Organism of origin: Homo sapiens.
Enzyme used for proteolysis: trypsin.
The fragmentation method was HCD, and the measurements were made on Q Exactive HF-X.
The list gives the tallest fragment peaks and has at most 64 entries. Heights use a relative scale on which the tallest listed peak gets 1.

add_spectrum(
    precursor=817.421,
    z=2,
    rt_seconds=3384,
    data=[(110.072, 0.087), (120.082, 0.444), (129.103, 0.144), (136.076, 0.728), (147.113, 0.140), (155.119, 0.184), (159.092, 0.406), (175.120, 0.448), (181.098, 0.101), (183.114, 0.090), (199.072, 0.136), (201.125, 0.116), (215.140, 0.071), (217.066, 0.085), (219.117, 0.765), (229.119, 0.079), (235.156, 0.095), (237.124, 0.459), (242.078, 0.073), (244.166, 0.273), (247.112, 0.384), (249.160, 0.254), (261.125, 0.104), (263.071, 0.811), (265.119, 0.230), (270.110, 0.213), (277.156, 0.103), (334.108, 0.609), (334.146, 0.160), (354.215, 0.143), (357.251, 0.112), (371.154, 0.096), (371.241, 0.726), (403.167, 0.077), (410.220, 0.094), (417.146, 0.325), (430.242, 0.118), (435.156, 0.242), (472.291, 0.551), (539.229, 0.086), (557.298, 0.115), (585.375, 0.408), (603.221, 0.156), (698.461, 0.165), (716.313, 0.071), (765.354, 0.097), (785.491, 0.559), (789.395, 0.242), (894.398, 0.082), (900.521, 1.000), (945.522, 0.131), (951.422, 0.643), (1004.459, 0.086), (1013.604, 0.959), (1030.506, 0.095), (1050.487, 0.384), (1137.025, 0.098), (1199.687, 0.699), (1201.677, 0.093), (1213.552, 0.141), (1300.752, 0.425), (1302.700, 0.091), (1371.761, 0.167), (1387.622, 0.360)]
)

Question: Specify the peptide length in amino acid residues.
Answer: 14 residues long.

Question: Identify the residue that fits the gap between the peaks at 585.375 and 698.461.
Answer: A difference of 113.086 is observed; it matches leucine or isoleucine (L/I), residue mass 113.084.

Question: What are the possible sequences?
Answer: M[Oxidation]DATWLDSLLTPVR, very high, 99%

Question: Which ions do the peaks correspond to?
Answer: {"159.092": "W immonium", "175.120": "y1", "183.114": "internal-SL-H2O", "199.072": "b2-CH4SO", "201.125": "internal-SL", "215.140": "internal-LT", "229.119": "internal-LD", "263.071": "b2", "270.110": "b3-CH4SO", "334.108": "b3", "354.215": "y3-NH3", "371.241": "y3", "417.146": "b4-H2O", "435.156": "b4", "472.291": "y4", "585.375": "y5", "603.221": "b5-H2O", "698.461": "y6", "716.313": "b6-H2O", "785.491": "y7", "900.521": "y8", "1013.604": "y9", "1199.687": "y10", "1371.761": "y12"}

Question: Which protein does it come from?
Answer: Interferon regulatory factor 1 (IRF1, P10914), residues 301 to 314.